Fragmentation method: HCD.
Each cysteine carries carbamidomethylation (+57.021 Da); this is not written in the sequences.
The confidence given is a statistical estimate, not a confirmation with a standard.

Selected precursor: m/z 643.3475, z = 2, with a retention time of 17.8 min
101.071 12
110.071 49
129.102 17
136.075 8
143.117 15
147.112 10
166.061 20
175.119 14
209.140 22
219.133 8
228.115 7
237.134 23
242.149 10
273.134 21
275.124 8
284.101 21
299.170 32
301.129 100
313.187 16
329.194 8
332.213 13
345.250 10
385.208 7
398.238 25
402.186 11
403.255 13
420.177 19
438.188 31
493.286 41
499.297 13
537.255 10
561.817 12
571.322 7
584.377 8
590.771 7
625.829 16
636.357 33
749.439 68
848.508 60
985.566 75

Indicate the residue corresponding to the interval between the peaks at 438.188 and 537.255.
It works out to 99.067, which fits valine (V) (residue mass 99.068).

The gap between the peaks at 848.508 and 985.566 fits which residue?
Between the peaks lies a gap of 137.058, matching histidine (H), for which the residue mass is 137.059.

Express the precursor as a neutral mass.
That works out to 1284.680 Da: (m/z − 1.00728) × 2.

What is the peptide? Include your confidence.
YHHVIHAVGPR [0.99]

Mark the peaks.
301.129 = b2, 985.566 = y9, 749.439 = y7, 848.508 = y8, 110.071 = imm H, 493.286 = y9^2, 636.357 = y6, 438.188 = b3, 237.134 = int HV, 209.140 = int HV-CO, 273.134 = a2, 420.177 = b3-H2O, 175.119 = y1, 499.297 = y5, 561.817 = y10^2, 537.255 = b4, 275.124 = int HH, 136.075 = imm Y, 329.194 = y3